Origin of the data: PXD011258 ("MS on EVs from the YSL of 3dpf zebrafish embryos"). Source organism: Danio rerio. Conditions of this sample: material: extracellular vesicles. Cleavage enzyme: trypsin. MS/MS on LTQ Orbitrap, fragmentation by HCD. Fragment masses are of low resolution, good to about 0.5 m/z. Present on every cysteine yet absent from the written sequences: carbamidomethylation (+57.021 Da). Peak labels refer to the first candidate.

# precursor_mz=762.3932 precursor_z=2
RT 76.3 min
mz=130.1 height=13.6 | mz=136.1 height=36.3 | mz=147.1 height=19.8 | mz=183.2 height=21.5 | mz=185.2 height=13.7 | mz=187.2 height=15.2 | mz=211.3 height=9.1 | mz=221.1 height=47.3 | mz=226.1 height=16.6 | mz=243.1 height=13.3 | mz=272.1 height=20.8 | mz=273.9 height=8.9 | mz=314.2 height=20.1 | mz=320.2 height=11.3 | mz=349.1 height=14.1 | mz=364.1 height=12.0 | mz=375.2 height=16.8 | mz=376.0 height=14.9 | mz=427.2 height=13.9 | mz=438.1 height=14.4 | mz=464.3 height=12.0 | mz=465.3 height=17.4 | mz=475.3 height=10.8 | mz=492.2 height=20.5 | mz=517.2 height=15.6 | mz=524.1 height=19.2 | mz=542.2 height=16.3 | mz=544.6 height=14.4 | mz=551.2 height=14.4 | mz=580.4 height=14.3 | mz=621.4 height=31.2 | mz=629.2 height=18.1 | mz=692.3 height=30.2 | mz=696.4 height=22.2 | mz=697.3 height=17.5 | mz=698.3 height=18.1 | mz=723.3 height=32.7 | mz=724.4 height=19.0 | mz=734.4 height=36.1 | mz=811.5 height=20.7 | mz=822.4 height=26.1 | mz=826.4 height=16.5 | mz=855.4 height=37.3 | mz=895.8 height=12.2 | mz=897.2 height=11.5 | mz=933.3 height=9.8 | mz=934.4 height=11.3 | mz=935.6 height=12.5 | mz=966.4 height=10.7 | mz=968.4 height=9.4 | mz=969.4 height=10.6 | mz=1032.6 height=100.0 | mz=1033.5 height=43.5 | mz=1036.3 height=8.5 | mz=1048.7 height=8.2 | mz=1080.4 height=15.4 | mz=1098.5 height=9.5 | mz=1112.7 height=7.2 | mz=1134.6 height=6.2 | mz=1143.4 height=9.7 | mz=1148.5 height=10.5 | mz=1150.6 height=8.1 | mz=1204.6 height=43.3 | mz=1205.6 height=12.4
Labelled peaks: 147.1: y1+ +K, 349.1: y3+ +MA, 723.3: y7+, 822.4: y8+ +V, 935.6: y9+ +I, 1032.6: y10+ +P, 1204.6: y12+ +GD, 221.1: b2+ +YG, 320.2: b3+ +V, 492.2: b5+ +GD, 464.3: a5+, 724.4: y7+ isotope, 1033.5: y10+ isotope, 1205.6: y12+ isotope
Peptide matches: {"YGVGDPIVTSSVMAK": "99%"}
Theoretical neutral mass: 1522.7701 Da
Residues the ladder does not order: Y1-G2, G4-D5, T9-V12, M13-A14